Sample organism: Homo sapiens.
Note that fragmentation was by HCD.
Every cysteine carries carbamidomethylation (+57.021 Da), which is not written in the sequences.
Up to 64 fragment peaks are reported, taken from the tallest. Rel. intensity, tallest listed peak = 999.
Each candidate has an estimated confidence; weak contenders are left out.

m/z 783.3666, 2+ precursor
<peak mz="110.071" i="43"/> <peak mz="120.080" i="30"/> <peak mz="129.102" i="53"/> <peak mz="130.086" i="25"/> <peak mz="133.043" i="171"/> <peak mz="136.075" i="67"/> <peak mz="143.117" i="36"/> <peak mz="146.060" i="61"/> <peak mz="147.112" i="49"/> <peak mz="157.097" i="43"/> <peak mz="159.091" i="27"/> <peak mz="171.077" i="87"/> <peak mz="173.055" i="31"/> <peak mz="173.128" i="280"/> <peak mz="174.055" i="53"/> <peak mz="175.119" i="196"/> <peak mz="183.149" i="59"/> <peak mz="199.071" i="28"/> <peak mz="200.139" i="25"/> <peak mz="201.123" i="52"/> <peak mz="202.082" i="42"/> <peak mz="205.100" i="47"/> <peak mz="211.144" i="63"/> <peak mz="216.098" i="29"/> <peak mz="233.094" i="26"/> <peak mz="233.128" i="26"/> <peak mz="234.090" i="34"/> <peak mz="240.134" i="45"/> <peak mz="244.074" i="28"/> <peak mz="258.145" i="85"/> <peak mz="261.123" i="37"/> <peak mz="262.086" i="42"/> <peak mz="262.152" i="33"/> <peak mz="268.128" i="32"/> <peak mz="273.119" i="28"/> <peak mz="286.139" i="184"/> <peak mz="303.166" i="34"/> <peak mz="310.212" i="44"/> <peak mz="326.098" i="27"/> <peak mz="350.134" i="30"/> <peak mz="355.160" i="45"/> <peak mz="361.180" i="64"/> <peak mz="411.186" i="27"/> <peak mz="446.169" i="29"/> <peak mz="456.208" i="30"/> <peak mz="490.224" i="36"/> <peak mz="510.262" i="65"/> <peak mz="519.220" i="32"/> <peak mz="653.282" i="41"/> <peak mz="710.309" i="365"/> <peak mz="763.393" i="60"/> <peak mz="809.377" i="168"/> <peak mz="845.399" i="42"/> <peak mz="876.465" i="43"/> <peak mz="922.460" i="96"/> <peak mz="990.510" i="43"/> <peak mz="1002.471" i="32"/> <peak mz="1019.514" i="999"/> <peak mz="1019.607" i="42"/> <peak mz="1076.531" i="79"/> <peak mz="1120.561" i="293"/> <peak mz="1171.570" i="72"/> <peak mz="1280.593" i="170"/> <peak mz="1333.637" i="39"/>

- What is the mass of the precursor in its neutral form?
  1564.719 Da; that is (m/z − 1.00728) times 2.

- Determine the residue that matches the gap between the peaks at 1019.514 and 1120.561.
  The peaks are 101.047 apart, matching threonine (T) with residue mass 101.048.

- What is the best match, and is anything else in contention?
  DGLCTPLVGYEADR (prob. 99%)

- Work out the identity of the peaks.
  129.102 (internal VG-CO), 133.043 (imm(C(cam))), 136.075 (imm(Y)), 157.097 (internal VG), 173.055 (b2+), 175.119 (y1+), 183.149 (internal PL-CO), 211.144 (internal PL), 234.090 (internal CT-CO), 244.074 (internal CT-H2O), 258.145 (a3+), 262.086 (internal CT), 268.128 (b3-H2O+), 273.119 (y2-NH3+), 286.139 (b3+), 310.212 (internal PLV), 350.134 (internal GYE), 361.180 (y3+), 446.169 (b4+), 490.224 (y4+), 510.262 (y9++), 653.282 (y5+), 710.309 (y6+), 809.377 (y7+), 922.460 (y8+), 1019.514 (y9+), 1120.561 (y10+), 1280.593 (y11+)

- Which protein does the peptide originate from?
  Major facilitator superfamily domain-containing protein 12 (MFSD12, Q6NUT3), residues 69 to 82.

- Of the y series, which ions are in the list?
  y1, y3, y4, y5, y6, y7, y8, y9, y10 and y11.

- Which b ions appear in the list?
  b2, b3 and b4.

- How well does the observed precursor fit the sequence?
  From the calculated m/z, 783.3669, an error of -0.3 ppm follows.